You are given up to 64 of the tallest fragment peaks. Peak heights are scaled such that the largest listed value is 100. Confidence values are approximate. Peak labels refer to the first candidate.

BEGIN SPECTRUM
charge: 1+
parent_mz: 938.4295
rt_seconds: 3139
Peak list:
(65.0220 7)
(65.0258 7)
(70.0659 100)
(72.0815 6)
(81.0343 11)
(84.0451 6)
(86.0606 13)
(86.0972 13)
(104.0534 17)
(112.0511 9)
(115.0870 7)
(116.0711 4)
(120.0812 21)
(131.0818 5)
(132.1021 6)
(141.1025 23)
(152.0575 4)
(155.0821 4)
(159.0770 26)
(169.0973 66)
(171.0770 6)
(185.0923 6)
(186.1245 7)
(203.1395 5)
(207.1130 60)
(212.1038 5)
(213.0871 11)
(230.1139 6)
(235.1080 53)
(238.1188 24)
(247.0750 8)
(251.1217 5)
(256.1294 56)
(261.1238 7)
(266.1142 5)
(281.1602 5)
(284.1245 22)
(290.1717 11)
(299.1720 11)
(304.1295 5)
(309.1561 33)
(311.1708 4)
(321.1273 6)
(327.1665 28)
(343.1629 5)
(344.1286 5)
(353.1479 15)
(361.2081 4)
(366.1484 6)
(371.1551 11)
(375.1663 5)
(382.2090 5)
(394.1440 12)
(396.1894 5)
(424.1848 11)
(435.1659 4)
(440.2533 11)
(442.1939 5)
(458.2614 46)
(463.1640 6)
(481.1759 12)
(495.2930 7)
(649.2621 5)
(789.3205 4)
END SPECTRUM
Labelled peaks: 70.07 Imm-P, 86.10 Imm-L/I, 104.05 Imm-M, 120.08 Imm-F, 131.08 internal AS-CO, 132.10 y1, 141.10 internal PA-CO, 159.08 internal AS, 169.10 internal PA, 185.09 internal DP-CO, 203.14 y2, 207.11 a2, 212.10 internal ASA-H2O, 213.09 internal DP, 230.11 internal ASA, 235.11 b2, 238.12 internal PAS-H2O, 247.08 internal MD, 256.13 internal PAS, 284.12 internal DPA, 290.17 y3, 327.17 internal PASA, 344.13 internal MDP, 361.21 y4, 366.15 b3, 371.16 internal DPAS, 394.14 internal FMD, 440.25 y5-H2O, 458.26 y5, 463.16 b4-H2O, 481.18 b4, 649.26 b6, 789.32 b8-H2O
Leading candidate: SFMDPASAL
Conf.: 99%
Modifications: none
Chemical formula: C41H63N9O14S
Mass error: +0.8 ppm
Backbone bonds with an ion: 7 of 8
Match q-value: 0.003
Source protein: Proteasome subunit beta type-4 (PSMB4, P28070)
Location: 30-38
Species: Homo sapiens
Residues the ladder does not order: S1-F2

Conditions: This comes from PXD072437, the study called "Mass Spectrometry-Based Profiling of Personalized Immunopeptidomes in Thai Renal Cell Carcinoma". Sample origin: Homo sapiens. No protease was used to prepare these peptides. What were the spectra measured on? Q Exactive HF.